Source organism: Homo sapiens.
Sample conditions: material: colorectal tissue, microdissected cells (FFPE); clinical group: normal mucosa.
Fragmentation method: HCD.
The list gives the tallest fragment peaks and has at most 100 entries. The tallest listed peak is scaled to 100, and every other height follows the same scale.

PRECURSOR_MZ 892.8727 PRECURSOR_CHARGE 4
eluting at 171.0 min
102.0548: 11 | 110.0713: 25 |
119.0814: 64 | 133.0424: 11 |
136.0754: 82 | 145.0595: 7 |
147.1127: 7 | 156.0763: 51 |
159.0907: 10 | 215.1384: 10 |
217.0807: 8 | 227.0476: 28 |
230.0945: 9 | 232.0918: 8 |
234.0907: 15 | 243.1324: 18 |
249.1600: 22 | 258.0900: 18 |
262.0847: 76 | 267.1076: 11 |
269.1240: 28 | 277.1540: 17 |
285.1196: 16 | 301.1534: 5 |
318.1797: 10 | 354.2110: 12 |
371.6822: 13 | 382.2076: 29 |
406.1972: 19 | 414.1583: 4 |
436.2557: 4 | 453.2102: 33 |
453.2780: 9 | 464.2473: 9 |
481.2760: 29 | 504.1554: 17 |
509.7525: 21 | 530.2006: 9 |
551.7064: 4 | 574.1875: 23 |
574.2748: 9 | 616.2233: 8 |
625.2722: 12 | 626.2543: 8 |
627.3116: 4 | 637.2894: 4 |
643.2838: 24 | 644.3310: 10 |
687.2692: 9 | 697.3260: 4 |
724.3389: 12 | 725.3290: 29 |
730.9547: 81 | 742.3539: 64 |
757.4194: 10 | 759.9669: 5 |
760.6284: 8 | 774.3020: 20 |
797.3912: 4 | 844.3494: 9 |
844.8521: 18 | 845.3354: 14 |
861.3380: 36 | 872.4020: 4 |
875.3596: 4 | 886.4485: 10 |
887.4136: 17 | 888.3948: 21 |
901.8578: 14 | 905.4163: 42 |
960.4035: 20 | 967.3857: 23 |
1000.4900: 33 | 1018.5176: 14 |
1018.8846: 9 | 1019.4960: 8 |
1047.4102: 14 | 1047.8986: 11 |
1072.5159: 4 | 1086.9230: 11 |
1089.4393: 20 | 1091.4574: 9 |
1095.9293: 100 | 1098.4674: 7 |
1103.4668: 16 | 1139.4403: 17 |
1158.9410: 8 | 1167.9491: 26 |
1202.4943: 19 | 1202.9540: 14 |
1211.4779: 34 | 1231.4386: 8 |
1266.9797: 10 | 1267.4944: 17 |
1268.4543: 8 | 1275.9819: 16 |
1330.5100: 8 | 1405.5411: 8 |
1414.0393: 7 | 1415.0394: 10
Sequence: TC(cam)PGNLVYLESGSPC(cam)MDTC(cam)SHLEVSSLC(cam)EEH
Estimated probability: 99%
Modified residues: carbamidomethylation on C2, carbamidomethylation on C15, carbamidomethylation on C19 and carbamidomethylation on C28 | Monoisotopic mass: 3567.4721 Da | Error: -2.9 ppm | Bond coverage: 23 of 30 | From protein: Mucin-2 (MUC2, Q02817) | Organism: Homo sapiens | Precursor neutral mass: 3567.462 Da
Assignments:
  156.0763 y1 +H
  285.1196 y2 +E
  414.1583 y3 +E
  574.1875 y4 +C(cam)
  687.2692 y5 +L
  774.3020 y6 +S
  861.3380 y7 +S
  960.4035 y8 +V
  1089.4393 y9 +E
  844.3494 y14++
  901.8578 y15++ +D
  967.3857 y16++ +M
  1047.4102 y17++ +C(cam)
  1095.9293 y18++ +P
  730.9547 y18+++
  1139.4403 y19++ +S
  759.9669 y19+++
  1167.9491 y20++ +G
  1211.4779 y21++ +S
  1275.9819 y22++ +E
  262.0847 b2 +TC(cam)
  530.2006 b5 +PGN
  643.2838 b6 +L
  742.3539 b7 +V
  905.4163 b8 +Y
  1018.5176 b9 +L
  267.1076 y2-H2O
  1086.9230 y18-H2O++
  1158.9410 y20-H2O++
  1266.9797 y22-H2O++
  625.2722 b6-H2O
  626.2543 b6-NH3
  724.3389 b7-H2O
  725.3290 b7-NH3
  887.4136 b8-H2O
  888.3948 b8-NH3
  1000.4900 b9-H2O
  234.0907 a2
  145.0595 int(SG)
  215.1384 int(LE-CO)
  217.0807 int(ES)
  230.0945 int(C(cam)P-CO)
  232.0918 int(SGS)
  243.1324 int(LE)
  249.1600 int(YL-CO)
  258.0900 int(C(cam)P)
  269.1240 int(PGN)
  277.1540 int(YL)
  382.2076 int(PGNL)
  406.1972 int(YLE)
  481.2760 int(PGNLV)
  504.1554 int(PC(cam)MD)
  102.0548 imm E
  110.0713 imm H
  133.0424 imm C(cam)
  136.0754 imm Y
  844.8521 y14++ 13C